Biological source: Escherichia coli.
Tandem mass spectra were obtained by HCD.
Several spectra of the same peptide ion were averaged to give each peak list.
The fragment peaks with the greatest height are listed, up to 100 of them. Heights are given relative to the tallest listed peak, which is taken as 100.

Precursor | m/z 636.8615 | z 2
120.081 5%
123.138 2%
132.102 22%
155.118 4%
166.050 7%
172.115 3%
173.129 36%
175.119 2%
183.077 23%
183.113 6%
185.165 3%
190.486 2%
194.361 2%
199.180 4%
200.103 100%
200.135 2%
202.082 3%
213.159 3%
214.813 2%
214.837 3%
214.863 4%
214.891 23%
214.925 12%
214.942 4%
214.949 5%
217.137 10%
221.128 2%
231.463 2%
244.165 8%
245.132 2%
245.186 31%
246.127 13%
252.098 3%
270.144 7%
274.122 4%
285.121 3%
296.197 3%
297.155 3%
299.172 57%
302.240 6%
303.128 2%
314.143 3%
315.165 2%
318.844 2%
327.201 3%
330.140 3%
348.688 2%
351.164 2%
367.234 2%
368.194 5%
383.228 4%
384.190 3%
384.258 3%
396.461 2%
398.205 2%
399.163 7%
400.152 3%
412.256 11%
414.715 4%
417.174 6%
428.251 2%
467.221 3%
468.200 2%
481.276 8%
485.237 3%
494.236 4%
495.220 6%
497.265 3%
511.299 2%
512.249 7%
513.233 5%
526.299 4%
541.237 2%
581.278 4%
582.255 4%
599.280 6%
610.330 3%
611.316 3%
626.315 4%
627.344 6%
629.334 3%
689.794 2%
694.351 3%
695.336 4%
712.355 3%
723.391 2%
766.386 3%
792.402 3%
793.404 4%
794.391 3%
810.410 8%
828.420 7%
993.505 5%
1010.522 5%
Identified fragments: 132.102 y1; 245.186 y2; 200.103 b2; 299.172 b3; 412.256 b4; 526.299 b5; 627.344 b6; 828.420 b8; 183.077 b2-17; 810.410 b8-18; 1010.522 b10-18; 384.258 a4; 185.165 int VI-28; 202.082 int NS; 213.159 int VI; 285.121 int TNS-18; 297.155 int NSL-18; 303.128 int TNS; 315.165 int NSL; 327.201 int VIN; 330.140 int NTN; 417.174 int NTNS; 428.251 int VINT
Ranked matches: {"AQVINTNSLSLI": "99%"}
Modifications: none
Chemical formula: C55H97N15O19
Theoretical neutral mass: 1271.7085 Da
Share of listed intensity explained: 48%
Bonds covered: 8 of 11
Protein's organism: Escherichia coli